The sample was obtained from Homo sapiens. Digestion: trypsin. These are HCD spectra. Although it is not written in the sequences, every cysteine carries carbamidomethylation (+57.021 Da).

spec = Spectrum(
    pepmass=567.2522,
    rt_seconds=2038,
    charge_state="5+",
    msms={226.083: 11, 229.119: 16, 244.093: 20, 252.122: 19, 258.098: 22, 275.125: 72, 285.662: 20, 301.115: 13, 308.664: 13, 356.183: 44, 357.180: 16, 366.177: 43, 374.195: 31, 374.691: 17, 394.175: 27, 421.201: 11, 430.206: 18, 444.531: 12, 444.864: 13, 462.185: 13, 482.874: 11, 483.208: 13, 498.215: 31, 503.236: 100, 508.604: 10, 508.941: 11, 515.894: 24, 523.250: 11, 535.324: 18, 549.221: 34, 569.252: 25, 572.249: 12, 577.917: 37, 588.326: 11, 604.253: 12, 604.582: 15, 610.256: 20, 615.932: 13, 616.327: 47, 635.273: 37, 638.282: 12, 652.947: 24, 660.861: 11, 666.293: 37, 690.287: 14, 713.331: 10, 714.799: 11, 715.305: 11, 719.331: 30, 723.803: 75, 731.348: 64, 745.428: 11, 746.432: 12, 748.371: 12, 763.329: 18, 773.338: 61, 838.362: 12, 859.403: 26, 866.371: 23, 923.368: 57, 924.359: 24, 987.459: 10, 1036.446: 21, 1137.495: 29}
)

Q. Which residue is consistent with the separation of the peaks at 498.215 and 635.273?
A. Observed difference: 137.058. Matching residue: histidine (H). Residue mass: 137.059.

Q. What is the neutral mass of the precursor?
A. 2831.225 Da, i.e. (m/z − 1.00728) × 5.

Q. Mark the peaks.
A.
498.215 → y3 +CYR
635.273 → y4 +H
763.329 → y5 +Q
923.368 → y6 +C
462.185 → y6²⁺
1036.446 → y7 +I
1137.495 → y8 +T
569.252 → y8²⁺
666.293 → y10²⁺ +GH
444.531 → y10³⁺
723.803 → y11²⁺ +D
482.874 → y11³⁺
773.338 → y12²⁺ +V
515.894 → y12³⁺
866.371 → y14²⁺ +GE
577.917 → y14³⁺
615.932 → y15³⁺ +N
275.125 → b2 +HH
374.195 → b3 +V
503.236 → b4 +E
252.122 → b4²⁺
616.327 → b5 +L
308.664 → b5²⁺
731.348 → b6 +D
366.177 → b6²⁺
859.403 → b7 +Q
430.206 → b7²⁺
987.459 → b8 +Q
714.799 → y11-H2O²⁺
356.183 → b3-H2O
713.331 → b6-H2O
421.201 → b7-H2O²⁺
588.326 → a5
229.119 → internal VE
244.093 → internal DQ
301.115 → internal NGE
444.864 → y10³⁺ 13C
483.208 → y11³⁺ 13C
715.305 → y11-H2O²⁺ 13C

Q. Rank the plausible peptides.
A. HHVELDQQNGEVDGHTICQHCYR
Probability: 99%

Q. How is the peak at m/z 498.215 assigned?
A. The peak at m/z 498.215 is y3: the last 3 residues (CYR), charge 1+.